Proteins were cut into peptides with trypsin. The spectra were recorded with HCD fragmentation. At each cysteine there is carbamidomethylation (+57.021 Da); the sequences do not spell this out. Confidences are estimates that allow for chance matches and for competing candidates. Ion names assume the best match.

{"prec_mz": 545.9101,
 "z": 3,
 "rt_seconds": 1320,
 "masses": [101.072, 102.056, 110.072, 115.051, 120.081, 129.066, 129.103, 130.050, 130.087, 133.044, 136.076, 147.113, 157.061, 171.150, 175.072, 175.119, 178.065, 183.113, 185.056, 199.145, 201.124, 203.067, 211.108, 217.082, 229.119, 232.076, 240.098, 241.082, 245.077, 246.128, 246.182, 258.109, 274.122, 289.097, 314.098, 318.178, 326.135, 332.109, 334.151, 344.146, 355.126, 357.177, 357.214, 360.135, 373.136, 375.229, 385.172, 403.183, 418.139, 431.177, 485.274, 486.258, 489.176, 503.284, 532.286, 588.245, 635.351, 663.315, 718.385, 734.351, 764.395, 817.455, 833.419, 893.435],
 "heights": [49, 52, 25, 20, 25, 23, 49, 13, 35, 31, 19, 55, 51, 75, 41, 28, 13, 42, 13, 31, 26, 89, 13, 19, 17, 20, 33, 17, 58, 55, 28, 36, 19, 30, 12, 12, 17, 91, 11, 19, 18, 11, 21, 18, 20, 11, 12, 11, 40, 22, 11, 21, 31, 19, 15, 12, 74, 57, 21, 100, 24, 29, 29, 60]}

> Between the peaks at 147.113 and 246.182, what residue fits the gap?
Delta = 99.069; match: valine (V) (residue mass 99.068).

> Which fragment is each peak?
y6 734.351; b3 332.109; b2 203.067; y5 663.315; y1 147.113; E immonium 102.056; Q immonium 101.072; y1-H2O 129.103; a2 175.072; internal-CQE 418.139; y1-NH3 130.087; internal-ACQE 489.176; C(cam) immonium 133.044; y7 833.419; y2 246.182; b4 431.177; y3-H2O 357.214; y4-NH3 486.258; internal-DEQ 373.136; internal-DEV 344.146; y4 503.284; internal-ACQ 360.135; internal-DEQ-H2O 355.126; internal-DEV-H2O 326.135; b2-H2O 185.056; b3-H2O 314.098; internal-EQV 357.177; y4-H2O 485.274; a4 403.183

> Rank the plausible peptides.
* SDEVDEQVACQEVK: 0.99

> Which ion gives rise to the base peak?
m/z 734.351 is identified as y6, representing the last 6 residues (ACQEVK), charge 1+.

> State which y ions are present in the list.
y1, y2, y4, y5, y6 and y7.

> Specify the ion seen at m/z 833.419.
It is y7 at m/z 833.419: the last 7 residues (VACQEVK), charge 1+.

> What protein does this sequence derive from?
A-kinase anchor protein 12 (AKAP12, Q02952), residues 1512 to 1525.